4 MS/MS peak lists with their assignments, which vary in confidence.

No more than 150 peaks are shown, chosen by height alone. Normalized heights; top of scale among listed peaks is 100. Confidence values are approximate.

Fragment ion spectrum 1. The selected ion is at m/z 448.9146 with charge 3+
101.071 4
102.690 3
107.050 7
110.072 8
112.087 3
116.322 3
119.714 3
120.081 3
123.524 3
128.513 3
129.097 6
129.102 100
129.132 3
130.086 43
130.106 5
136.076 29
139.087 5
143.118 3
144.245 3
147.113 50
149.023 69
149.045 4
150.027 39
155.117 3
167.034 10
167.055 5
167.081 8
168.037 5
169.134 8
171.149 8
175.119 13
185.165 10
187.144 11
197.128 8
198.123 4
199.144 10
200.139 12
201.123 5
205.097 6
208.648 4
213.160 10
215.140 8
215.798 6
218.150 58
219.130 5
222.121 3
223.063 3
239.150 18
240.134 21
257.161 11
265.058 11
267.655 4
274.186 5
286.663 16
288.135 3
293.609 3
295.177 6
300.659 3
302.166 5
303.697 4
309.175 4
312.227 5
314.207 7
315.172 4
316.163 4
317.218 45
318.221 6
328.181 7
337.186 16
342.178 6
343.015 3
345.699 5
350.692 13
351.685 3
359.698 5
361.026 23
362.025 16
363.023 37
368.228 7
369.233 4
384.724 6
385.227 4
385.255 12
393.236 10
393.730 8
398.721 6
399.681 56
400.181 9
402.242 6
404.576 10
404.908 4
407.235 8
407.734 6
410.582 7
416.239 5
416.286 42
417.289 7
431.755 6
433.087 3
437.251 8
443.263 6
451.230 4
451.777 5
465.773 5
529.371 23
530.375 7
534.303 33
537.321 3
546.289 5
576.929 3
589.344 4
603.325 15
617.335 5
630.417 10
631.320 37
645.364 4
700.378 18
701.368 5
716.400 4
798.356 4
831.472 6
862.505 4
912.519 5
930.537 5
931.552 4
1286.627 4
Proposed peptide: KQKS(ph)YTLVVAK (confident, 99%)
Marked peaks:
- 129.102: y1-18
- 218.150: y2
- 399.681: b6-18^2
- 147.113: y1
- 317.218: y3
- 130.086: y1-17
- 416.286: y4
- 136.076: imm(Y)
- 529.371: y5
- 240.134: b2-17
- 239.150: b2-18
- 200.139: y2-18
- 385.255: b3
- 257.161: b2
- 630.417: y6
- 400.181: b6-18^2+i
- 368.228: b3-17
- 417.289: y4+i
- 314.207: internal TLV
- 530.375: y5+i
- 431.755: y8-98^2
- 831.472: b7-98
- 318.221: y3+i
- 359.698: b6-98^2
- 130.106: y1-18+i
- 416.239: b7-98^2
- 930.537: b8-98
- 617.335: b5-98
- 465.773: b8-98^2
- 312.227: internal LVV
- 201.123: y2-17
- 798.356: b6-18
- 309.175: b5-98^2
- 862.505: y8-98
- 101.071: imm(Q)
- 208.648: y4^2
- 931.552: b8-98+i
- 369.233: b3-17+i
- 120.081: b2-18^2

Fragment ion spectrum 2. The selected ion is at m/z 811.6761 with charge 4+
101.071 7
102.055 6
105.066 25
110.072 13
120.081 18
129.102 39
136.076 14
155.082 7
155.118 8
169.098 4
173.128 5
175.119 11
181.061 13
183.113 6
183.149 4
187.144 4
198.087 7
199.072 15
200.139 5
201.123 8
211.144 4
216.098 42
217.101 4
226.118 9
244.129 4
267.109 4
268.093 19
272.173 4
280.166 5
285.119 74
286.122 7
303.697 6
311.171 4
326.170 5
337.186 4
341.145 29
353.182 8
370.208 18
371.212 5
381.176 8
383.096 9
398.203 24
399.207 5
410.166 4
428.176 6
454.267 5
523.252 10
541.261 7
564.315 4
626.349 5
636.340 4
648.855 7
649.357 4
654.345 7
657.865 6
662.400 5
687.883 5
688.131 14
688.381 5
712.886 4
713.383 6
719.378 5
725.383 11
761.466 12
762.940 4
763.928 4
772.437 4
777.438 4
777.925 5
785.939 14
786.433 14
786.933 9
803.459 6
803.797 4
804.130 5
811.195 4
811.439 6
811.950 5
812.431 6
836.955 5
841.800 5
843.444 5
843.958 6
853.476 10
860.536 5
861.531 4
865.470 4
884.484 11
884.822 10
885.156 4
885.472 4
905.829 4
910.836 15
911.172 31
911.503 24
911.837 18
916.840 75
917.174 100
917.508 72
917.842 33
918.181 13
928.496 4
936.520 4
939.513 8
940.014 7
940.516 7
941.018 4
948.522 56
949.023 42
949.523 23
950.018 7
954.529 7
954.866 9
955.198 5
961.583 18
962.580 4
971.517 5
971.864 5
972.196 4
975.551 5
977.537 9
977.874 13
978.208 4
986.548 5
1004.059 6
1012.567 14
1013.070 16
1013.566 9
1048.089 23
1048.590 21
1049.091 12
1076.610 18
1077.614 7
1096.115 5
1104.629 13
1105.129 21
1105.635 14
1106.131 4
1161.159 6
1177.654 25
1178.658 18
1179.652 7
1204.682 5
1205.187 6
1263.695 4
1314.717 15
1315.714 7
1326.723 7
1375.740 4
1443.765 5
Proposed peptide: SQS(ph)LPGADSLLAKPIDKQHTDTVVNFLIR (confident, 98%)
Marked peaks:
- 917.174: y25^3+i
- 916.840: y25^3
- 285.119: b3-98
- 917.508: y25^3+2i
- 948.522: y16^2
- 216.098: b2
- 949.023: y16^2+i
- 917.842: y25^3+3i
- 341.145: internal PGAD
- 1177.654: y10
- 398.203: b4-98
- 949.523: y16^2+2i
- 1048.089: y18^2
- 1105.129: y19^2+i
- 1048.590: y18^2+i
- 1178.658: y10+i
- 961.583: y8
- 1076.610: y9
- 120.081: imm(F)
- 1013.070: y17^2+i
- 1314.717: y11
- 199.072: b2-17
- 1105.635: y19^2+2i
- 785.939: y13^2
- 1012.567: y17^2
- 786.433: y13^2+i
- 110.072: imm(H)
- 1104.629: y19^2
- 1049.091: y18^2+2i
- 761.466: y6
- 175.119: y1
- 884.484: y24^3
- 884.822: y24^3+i
- 954.866: y26^3+i
- 786.933: y13^2+2i
- 383.096: b3
- 1013.566: y17^2+2i
- 226.118: internal PGA
- 201.123: internal SL
- 939.513: y16-18^2
- 1315.714: y11+i
- 940.516: y16-18^2+2i
- 286.122: b3-98+i
- 541.261: internal PGADSL
- 155.082: internal PG
- 940.014: y16-18^2+i
- 954.529: y26^3
- 648.855: y11-18^2
- 198.087: b2-18
- 101.071: imm(Q)
- 1179.652: y10+2i
- 1077.614: y9+i
- 950.018: y16^2+3i
- 1205.187: y21^2+i
- 428.176: internal PGADS
- 183.113: internal SL-18
- 657.865: y11^2
- 843.958: y14^2+i
- 803.459: y21^3
- 1004.059: y17-17^2
- 713.383: y12-17^2
- 200.139: internal AK
- 1204.682: y21^2
- 719.378: internal PIDKQH
- 662.400: y5
- 326.170: internal PID
- 860.536: y7
- 804.130: y21^3+2i
- 454.267: internal KPID
- 1096.115: y19-17^2
- 843.444: y14^2
- 173.128: internal SL-28
- 399.207: b4-98+i
- 841.800: y22^3
- 955.198: y26^3+2i
- 244.129: internal DK
- 803.797: y21^3+i
- 941.018: y16-18^2+3i
- 861.531: y7+i
- 885.156: y24^3+2i
- 211.144: internal LP
- 649.357: y11-18^2+i
- 962.580: y8+i
- 712.886: y12-18^2
- 183.149: internal LP-28
- 1106.131: y19^2+3i
- 217.101: b2+i

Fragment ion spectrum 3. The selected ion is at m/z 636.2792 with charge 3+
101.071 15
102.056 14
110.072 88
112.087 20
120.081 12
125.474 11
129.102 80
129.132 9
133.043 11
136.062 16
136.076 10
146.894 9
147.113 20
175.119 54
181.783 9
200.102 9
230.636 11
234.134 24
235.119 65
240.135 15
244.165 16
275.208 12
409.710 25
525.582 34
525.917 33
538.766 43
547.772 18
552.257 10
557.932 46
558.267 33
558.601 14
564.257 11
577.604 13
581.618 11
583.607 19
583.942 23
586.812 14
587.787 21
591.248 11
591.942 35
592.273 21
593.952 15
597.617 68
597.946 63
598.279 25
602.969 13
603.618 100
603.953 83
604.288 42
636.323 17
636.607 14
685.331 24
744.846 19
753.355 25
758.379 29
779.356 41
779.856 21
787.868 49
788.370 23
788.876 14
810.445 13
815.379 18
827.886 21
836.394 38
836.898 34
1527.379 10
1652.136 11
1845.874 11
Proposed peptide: HPS(ph)WRSEETQERER (likely, 75%); or HPSWRS(ph)EETQERER (unlikely, 25%)
Positional isomers that this scan does not fully resolve.
Marked peaks (top candidate):
- 603.618: precursor-98^3
- 110.072: imm(H)
- 603.953: precursor-98^3+i
- 235.119: b2
- 175.119: y1
- 787.868: y12-98^2
- 604.288: precursor-98^3+2i
- 836.394: y13-98^2
- 836.898: y13-98^2+i
- 409.710: y6^2
- 753.355: y11^2
- 788.370: y12-98^2+i
- 112.087: imm(R-17)
- 744.846: y11-17^2
- 101.071: imm(Q)
- 788.876: y12-98^2+2i
- 102.056: imm(E)
- 230.636: y3^2

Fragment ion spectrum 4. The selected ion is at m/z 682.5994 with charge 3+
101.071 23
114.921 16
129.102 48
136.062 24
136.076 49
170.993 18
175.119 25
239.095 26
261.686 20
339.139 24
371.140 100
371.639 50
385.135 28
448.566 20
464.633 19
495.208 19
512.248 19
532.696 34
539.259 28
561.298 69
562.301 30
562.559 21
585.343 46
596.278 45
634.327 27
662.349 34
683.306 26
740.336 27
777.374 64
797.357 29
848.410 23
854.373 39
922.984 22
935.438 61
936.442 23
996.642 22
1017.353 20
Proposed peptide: no confident match

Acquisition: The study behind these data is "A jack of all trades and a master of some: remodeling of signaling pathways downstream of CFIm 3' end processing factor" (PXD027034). This sample is of Homo sapiens origin. The study examines the signalling pathways downstream of the mammalian 3' end processing factor CFIm. Human cell lines with siRNA knockdown or stable overexpression of CFIm25 (NUDT21) or CFIm68 (CPSF6) were profiled by multi-omics, including TMT-labelled proteome and phosphoproteome analysis. These runs are phosphopeptide-enriched TMT pools that each combine several conditions. Run on Q Exactive HF.